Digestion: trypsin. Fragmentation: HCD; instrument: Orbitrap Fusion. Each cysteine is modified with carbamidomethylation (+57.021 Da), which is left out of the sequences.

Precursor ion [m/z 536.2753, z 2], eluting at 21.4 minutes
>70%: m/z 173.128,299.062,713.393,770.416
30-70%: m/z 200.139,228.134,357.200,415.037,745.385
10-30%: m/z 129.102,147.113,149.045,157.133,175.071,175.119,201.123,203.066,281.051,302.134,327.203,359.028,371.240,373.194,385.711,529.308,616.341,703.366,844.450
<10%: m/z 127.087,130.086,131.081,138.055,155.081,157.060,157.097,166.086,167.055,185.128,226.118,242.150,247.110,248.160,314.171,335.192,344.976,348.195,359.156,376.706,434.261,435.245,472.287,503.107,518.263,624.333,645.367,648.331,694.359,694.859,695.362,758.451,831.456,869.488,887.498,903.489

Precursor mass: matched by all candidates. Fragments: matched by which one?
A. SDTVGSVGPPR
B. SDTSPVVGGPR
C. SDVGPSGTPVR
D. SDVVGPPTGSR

Result: C, SDVGPSGTPVR.

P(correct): 0.99
Ions assigned:
mz,ion
175.071,a2+
175.119,y1+
203.066,b2+
302.134,b3+
348.195,y7-H2O++
357.200,y7++
359.156,b4+
371.240,y3+
376.706,y8-H2O++
385.711,y8++
435.245,y9++
472.287,y4+
529.308,y5+
616.341,y6+
713.393,y7+
770.416,y8+
869.488,y9+